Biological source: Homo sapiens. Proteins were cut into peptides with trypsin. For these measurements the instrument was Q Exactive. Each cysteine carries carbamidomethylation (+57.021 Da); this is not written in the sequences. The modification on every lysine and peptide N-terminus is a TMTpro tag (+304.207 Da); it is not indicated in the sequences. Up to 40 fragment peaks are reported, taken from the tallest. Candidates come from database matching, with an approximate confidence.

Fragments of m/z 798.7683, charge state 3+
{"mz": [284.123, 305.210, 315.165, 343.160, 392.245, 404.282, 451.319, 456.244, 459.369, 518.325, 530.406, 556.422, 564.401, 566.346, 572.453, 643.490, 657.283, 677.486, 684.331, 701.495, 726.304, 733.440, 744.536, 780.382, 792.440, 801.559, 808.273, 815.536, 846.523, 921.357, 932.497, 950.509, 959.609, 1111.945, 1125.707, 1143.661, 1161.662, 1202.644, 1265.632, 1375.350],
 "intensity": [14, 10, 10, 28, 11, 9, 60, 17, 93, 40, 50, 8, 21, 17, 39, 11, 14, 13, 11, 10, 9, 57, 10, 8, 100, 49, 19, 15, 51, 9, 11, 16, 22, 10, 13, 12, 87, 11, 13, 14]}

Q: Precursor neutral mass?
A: The value is 2393.283 Da, the product of (m/z − 1.00728) and 3.

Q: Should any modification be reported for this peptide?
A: No.

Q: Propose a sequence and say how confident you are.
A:
#1 SLLDIISDPDAGTPEDK 99%

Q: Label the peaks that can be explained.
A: 284.12 internal PDA; 392.25 b1; 451.32 y1; 566.35 y2; 733.44 b4; 792.44 y4; 846.52 b5; 932.50 y6-18; 950.51 y6; 959.61 b6; 1143.66 b8-18; 1161.66 b8

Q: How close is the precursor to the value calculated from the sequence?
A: +0.3 ppm, based on a calculated m/z of 798.7680.